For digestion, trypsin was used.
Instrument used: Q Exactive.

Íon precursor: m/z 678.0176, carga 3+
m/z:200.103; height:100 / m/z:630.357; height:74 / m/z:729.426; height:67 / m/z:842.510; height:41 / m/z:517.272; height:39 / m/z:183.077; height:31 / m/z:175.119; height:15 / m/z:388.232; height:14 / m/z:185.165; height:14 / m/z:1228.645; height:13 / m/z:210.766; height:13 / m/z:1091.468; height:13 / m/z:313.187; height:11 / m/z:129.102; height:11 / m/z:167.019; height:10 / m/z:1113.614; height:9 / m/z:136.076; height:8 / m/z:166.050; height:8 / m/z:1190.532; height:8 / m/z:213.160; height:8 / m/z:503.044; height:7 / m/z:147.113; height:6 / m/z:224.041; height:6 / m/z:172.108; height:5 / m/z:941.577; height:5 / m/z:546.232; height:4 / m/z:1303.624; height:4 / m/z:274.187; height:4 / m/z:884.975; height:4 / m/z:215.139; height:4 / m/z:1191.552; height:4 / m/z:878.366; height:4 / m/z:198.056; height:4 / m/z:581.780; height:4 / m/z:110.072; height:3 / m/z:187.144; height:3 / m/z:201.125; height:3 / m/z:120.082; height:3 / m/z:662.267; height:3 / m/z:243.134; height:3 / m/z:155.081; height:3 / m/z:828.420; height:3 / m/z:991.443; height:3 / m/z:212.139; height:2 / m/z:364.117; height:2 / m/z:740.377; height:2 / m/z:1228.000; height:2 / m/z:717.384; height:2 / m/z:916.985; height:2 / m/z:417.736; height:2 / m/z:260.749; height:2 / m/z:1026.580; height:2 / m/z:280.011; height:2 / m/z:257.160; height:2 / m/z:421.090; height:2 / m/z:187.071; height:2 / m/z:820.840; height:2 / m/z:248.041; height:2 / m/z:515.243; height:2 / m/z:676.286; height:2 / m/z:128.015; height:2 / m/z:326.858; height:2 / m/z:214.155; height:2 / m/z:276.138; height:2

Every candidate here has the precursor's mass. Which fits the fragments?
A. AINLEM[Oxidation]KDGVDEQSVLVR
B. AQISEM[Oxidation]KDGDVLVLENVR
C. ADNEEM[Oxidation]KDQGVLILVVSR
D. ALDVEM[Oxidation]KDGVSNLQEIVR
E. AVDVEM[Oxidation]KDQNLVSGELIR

B

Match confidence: almost certain, 99%
Peak assignments: 172.108 (a2), 175.119 (y1), 183.077 (b2-NH3), 185.165 (int. VL-CO), 200.103 (b2), 201.125 (int. IS), 213.160 (int. VL), 215.139 (int. LE-CO), 243.134 (int. LE), 257.160 (y2-NH3), 274.187 (y2), 276.138 (int. M[Oxidation]K), 313.187 (b3), 364.117 (int. SEM[Oxidation]), 388.232 (y3), 517.272 (y4), 546.232 (b10(2+)), 630.357 (y5), 729.426 (y6), 842.510 (y7), 884.975 (y16-CH4SO(2+)), 916.985 (y16(2+)), 941.577 (y8), 1091.468 (b10), 1113.614 (y10), 1190.532 (b11), 1228.645 (y11), 1303.624 (b12)